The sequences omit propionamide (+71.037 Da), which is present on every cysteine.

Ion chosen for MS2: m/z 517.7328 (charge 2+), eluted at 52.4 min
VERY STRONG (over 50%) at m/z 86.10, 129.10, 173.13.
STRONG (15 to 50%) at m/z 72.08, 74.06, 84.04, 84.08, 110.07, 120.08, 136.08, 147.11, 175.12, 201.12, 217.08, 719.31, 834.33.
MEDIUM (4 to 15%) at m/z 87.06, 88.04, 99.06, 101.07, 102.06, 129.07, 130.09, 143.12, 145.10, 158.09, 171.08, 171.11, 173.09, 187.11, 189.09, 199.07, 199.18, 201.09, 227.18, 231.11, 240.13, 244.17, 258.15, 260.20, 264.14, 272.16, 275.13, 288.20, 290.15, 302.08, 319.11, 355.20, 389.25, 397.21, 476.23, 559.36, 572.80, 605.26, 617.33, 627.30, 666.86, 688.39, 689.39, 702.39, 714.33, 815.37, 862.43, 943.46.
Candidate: SLDNEWDR (secure, 99%)
Modifications: none | Monoisotopic mass: 1033.4465 Da | Bond coverage: 6 of 7 | Taxon: Homo sapiens | Measured neutral mass: 1033.451 Da | Stretches of unproven order: S1-L2
What each peak is:
  175.12 y1
  290.15 y2
  476.23 y3
  605.26 y4
  719.31 y5
  834.33 y6
  201.12 b2
  158.09 y1-NH3
  173.13 a2
  84.04 imm(E-H2O)
  86.10 imm(L/I)
  87.06 imm(N)
  88.04 imm(D)
  102.06 imm(E)

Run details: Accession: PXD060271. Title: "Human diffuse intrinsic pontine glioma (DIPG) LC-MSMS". Origin (species): Homo sapiens. Protein digestion was performed with trypsin. Instrument: Q Exactive HF (fragmentation by HCD).